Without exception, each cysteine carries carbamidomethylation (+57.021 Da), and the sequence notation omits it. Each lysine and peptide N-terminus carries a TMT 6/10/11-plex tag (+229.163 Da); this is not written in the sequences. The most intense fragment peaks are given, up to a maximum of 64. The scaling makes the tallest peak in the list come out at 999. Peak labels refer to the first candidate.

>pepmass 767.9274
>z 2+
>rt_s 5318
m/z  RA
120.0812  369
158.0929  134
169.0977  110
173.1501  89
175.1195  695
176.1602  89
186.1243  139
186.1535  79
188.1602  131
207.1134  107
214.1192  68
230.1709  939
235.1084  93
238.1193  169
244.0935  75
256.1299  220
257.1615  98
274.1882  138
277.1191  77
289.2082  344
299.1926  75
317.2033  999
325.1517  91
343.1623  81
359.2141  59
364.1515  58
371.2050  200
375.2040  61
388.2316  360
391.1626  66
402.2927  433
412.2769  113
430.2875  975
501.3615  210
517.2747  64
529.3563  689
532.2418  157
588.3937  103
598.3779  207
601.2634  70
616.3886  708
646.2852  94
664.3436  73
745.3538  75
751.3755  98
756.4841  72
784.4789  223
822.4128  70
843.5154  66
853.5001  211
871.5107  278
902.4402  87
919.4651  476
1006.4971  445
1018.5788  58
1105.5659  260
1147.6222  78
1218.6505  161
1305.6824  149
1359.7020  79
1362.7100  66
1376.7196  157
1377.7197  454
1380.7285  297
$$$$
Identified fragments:
y1	175.1195
y2	274.1882
y3	388.2316
y4	517.2747
y5	664.3436
y6	751.3755
y7	822.4128
y8	919.4651
y9	1006.4971
y10	1105.5659
y11	1218.6505
b1	317.2033
b2	430.2875
b3	529.3563
b4	616.3886
b6	784.4789
b7	871.5107
b8	1018.5788
b9	1147.6222
y1-NH3	158.0929
y2-NH3	257.1615
y3-NH3	371.2050
y8-NH3	902.4402
b2-H2O	412.2769
b4-H2O	598.3779
b7-H2O	853.5001
a1	289.2082
a2	402.2927
a3	501.3615
a4	588.3937
a6	756.4841
a7	843.5154
internal-PA	169.0977
internal-NV-CO	186.1243
internal-SF-CO	207.1134
internal-NV	214.1192
internal-SF	235.1084
internal-SPA-H2O	238.1193
internal-EN	244.0935
internal-SPA	256.1299
internal-FE	277.1191
internal-ENV-H2O	325.1517
internal-ENV	343.1623
internal-SFE	364.1515
internal-FEN	391.1626
internal-PASFE	532.2418
internal-PASFEN	646.2852
imm(F)	120.0812
cleaved tag	230.1709
Best candidate: SLVSPASFENVR (confidence 99%)
Formula: C65[13C]4H112N17[15N]O21 | Theoretical neutral mass: 1533.8354 Da | Error: +3.2 ppm | Share of listed intensity explained: 86% | Bonds covered: 11 of 11 | Observed mass: 1533.840 Da | Stretches of unproven order: none

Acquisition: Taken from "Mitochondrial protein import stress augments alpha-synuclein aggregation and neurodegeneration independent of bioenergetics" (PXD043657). The sample was taken from Mus musculus. Sample details: material: spinal cord, Triton X-100 insoluble fraction; extract: 0.5% Triton X-100 insoluble fraction. Protease: trypsin. Spectra from Orbitrap Fusion Lumos.